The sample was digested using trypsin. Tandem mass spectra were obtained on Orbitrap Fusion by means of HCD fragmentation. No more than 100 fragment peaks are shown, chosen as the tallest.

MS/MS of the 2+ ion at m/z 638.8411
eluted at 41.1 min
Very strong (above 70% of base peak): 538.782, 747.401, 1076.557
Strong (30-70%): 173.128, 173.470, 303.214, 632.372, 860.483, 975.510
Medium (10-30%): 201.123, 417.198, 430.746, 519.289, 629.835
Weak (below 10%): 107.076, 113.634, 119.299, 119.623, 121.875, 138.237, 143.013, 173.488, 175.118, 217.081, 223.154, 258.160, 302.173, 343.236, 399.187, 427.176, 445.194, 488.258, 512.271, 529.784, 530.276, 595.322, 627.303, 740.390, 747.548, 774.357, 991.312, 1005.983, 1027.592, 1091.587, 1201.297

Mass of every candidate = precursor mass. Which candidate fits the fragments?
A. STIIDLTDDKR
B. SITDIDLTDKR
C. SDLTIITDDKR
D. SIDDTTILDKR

Best fit: B
Ion matches (b and y): 8 for A, 16 for B, 8 for C and 6 for D.

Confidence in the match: very high, 99%
Marked peaks: a2 (173.128), y1 (175.118), b2 (201.123), internal TD (217.081), b3 (302.173), y2 (303.214), b4-18 (399.187), b4 (417.198), y7^2 (430.746), internal TDID (445.194), y8^2 (488.258), b5-18 (512.271), y4 (519.289), b5 (530.276), y9^2 (538.782), y10^2 (595.322), b6-18 (627.303), precursor-18^2 (629.835), y5 (632.372), b7-18 (740.390), y6 (747.401), y7 (860.483), y8 (975.510), y9 (1076.557)